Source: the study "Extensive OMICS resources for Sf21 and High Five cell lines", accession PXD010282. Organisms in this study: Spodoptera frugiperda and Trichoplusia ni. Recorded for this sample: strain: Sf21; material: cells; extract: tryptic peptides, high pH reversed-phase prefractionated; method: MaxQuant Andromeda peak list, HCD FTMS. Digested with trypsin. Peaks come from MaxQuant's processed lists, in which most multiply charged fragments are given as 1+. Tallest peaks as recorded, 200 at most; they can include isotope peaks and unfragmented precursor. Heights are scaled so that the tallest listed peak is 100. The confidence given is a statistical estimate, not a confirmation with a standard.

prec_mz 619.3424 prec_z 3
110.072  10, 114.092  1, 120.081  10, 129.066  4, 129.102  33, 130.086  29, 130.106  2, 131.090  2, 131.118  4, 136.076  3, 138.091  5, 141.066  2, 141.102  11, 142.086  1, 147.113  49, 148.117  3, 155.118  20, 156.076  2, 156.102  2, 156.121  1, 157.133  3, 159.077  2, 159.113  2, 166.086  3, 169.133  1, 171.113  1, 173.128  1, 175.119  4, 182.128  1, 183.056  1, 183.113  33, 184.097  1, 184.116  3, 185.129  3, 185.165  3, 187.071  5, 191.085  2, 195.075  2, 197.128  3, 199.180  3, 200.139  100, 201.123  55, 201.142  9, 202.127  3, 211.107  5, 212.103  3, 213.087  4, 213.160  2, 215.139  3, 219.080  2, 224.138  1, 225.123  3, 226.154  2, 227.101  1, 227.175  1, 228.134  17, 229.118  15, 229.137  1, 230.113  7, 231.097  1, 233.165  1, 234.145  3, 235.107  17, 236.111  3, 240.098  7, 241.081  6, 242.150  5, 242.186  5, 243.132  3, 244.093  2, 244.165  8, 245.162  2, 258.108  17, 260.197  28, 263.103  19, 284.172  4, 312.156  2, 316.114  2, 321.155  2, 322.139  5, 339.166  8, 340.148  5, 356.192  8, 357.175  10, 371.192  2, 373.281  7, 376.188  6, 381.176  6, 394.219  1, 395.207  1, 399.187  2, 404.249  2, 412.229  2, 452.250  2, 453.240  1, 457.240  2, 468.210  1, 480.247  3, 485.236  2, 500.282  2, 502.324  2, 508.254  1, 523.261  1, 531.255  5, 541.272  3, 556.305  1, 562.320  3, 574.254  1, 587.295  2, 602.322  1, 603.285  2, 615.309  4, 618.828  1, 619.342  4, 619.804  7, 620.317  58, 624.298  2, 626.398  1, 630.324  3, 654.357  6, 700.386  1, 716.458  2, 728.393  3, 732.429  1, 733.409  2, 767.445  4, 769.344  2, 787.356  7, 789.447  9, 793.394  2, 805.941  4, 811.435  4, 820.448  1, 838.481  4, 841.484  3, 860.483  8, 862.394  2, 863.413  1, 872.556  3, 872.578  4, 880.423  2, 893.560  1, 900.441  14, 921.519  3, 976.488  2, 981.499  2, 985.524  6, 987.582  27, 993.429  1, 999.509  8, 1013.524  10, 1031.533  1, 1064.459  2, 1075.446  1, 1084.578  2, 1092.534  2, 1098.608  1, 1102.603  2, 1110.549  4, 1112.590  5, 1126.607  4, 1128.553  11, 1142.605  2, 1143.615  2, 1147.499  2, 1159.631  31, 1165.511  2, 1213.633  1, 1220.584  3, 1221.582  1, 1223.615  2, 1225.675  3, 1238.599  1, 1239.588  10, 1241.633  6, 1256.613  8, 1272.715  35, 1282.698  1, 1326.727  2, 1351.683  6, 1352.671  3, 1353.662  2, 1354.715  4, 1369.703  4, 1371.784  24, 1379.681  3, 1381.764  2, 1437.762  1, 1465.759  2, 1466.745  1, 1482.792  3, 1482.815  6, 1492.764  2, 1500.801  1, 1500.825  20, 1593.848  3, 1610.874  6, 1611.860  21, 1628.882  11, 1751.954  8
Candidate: NLQEVLGDDRLTEILK (0.99)
Modified residues: none
Calculated monoisotopic mass: 1855.0051 Da
Mass error: +0.2 ppm
Cleavages seen: 13 of 15
Protein: Tyrosine--tRNA ligase (LOC126913064, A0A2H1V1Y3)
Protein positions: 14-29
Neutral mass: 1855.005 Da
Order not shown by the fragments: N1-L2, L11-T12
Annotation:
ion	m/z
y1-H2O	129.102
y1-NH3	130.086
y1-H2O isotope	130.106
y1-NH3 isotope	131.090
y1	147.113
y1 isotope	148.117
internal-LG	171.113
internal-VL-CO	185.165
internal-LT-H2O	197.128
internal-IL-CO	199.180
a2	200.139
internal-EV-CO	201.123
a2 isotope	201.142
internal-EV-CO isotope	202.127
b2-NH3	211.107
internal-TE-H2O	213.087
internal-VL	213.160
internal-LT	215.139
internal-EI-H2O	225.123
internal-IL	227.175
b2	228.134
internal-EV	229.118
b2 isotope	229.137
internal-QE-CO	230.113
internal-TE	231.097
internal-QE-H2O	240.098
internal-LQ	242.150
y2-H2O	242.186
internal-EI	243.132
internal-QE	258.108
y2	260.197
b3-NH3	339.166
b3	356.192
internal-QEV	357.175
internal-LQE	371.192
y3	373.281
a4	457.240
b4-NH3	468.210
b4	485.236
internal-RLTE	500.282
y4	502.324
prec^3+	619.342
y6	716.458
y14-H2O^2+	805.941
y7	872.556
y8	987.582
y9	1102.603
y10-NH3	1142.605
y10	1159.631
y11	1272.715
y12	1371.784
y13-H2O	1482.815
y13	1500.825
y14-H2O	1610.874
y14-NH3	1611.860
y14	1628.882